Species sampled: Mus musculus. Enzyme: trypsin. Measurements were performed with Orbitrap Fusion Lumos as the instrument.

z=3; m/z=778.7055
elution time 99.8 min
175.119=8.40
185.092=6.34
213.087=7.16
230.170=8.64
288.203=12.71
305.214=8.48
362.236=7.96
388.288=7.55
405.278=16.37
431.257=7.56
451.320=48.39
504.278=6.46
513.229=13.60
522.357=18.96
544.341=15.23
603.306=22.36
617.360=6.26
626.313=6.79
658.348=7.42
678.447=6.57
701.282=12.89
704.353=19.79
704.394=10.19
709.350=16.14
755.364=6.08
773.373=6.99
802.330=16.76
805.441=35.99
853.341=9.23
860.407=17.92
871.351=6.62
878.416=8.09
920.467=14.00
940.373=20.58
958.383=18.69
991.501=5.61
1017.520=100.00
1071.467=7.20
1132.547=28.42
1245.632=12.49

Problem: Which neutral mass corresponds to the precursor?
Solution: That works out to 2333.095 Da: (m/z − 1.00728) × 3.

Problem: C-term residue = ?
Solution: R, arginine.

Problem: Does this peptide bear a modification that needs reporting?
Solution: Modified: yes (a TMTpro tag on the N-terminus and phosphorylation on S2).

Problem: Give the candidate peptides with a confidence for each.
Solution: [TMTpro]-GS[Phospho]GDTSSLIDPDTSLSELR
Chance of being right: 0.99
Lower-ranked matches: none found

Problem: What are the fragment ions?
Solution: 175.12 -> y1, 185.09 -> int(DP-CO), 213.09 -> int(DP), 288.20 -> y2, 305.21 -> whole tag, 362.24 -> b1, 431.26 -> b2-H3PO4, 504.28 -> y4, 603.31 -> b4-H3PO4, 617.36 -> y5, 701.28 -> b4, 704.35 -> b5-H3PO4, 704.39 -> y6, 802.33 -> b5, 805.44 -> y7, 871.35 -> b6-H2O, 878.42 -> b7-H3PO4, 920.47 -> y8, 958.38 -> b7-H2O, 991.50 -> b8-H3PO4, 1017.52 -> y9, 1071.47 -> b8-H2O, 1132.55 -> y10, 1245.63 -> y11

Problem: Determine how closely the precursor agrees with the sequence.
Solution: The calculated m/z comes out at 778.7060, for an error of -0.6 ppm.

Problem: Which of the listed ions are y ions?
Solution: y1, y2, y4, y5, y6, y7, y8, y9, y10 and y11.